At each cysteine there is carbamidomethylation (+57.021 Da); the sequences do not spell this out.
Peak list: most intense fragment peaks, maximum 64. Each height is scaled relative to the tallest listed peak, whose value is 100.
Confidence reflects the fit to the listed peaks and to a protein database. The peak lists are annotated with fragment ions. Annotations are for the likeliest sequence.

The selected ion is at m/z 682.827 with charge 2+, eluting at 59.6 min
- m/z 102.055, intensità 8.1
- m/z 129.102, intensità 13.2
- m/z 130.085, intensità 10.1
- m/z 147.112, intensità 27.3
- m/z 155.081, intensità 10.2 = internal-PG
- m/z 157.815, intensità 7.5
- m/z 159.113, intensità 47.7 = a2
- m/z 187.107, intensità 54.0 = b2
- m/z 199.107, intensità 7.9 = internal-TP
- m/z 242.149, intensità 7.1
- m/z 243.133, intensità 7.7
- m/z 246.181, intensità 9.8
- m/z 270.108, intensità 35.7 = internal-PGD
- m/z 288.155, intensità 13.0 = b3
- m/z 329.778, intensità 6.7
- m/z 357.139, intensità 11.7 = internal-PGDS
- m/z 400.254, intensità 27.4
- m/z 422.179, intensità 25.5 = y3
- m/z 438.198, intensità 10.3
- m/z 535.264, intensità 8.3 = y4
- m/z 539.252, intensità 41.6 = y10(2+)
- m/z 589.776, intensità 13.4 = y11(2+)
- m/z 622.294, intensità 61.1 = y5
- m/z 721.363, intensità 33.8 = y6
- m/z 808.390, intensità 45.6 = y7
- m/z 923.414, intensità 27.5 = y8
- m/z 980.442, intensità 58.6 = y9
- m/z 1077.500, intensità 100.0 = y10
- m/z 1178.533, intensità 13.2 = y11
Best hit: SVTPGDSVSLSCR, 0.99
Mods: only the fixed ones
Formula: C54H93N17O22S
Calculated monoisotopic mass: 1363.6402 Da
Matched intensity: 82%
Cleavages seen: 9 of 12
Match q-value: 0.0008
Termini: one end was not made by the enzyme
Order not shown by the fragments: S1-V2, S11-R13

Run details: The peptides result from digestion with trypsin. Recorded on Q Exactive Plus.